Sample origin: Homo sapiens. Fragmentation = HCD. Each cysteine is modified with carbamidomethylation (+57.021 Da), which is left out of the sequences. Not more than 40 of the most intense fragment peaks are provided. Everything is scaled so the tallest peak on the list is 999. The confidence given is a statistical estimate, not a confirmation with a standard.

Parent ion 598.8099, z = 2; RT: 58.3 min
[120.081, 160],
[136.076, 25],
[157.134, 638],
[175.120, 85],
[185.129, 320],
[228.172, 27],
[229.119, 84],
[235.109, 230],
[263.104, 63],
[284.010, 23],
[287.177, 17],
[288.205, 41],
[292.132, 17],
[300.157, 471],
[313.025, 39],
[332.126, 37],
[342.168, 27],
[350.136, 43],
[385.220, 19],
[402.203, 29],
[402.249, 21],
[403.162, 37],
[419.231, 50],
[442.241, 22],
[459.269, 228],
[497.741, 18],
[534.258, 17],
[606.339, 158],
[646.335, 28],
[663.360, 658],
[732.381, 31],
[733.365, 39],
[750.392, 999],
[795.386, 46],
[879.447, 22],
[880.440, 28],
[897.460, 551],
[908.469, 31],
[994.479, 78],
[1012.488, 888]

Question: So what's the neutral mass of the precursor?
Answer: 1195.605 Da [(m/z − 1.00728) × 2].

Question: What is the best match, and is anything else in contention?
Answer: ALDFSGFGNLR
Confidence: firm
Could also be: none

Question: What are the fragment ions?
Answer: 120.081: Imm-F, 157.134: a2, 175.120: y1, 185.129: b2, 229.119: int LD, 235.109: int FS, 263.104: int DF, 288.205: y2, 292.132: int FSG, 300.157: b3, 332.126: int DFS-H2O, 350.136: int DFS, 385.220: y3-NH3, 402.249: y3, 442.241: y4-NH3, 459.269: y4, 497.741: y9-H2O++, 534.258: b5, 606.339: y5, 646.335: y6-NH3, 663.360: y6, 732.381: y7-H2O, 733.365: y7-NH3, 750.392: y7, 879.447: y8-H2O, 880.440: y8-NH3, 897.460: y8, 994.479: y9-H2O, 1012.488: y9

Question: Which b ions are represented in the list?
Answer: b2, b3 and b5.

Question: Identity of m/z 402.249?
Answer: m/z 402.249, ion y3, the last 3 residues (NLR), charge 1+.

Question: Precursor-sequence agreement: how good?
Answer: A theoretical m/z of 598.8066 puts the error at +5.6 ppm.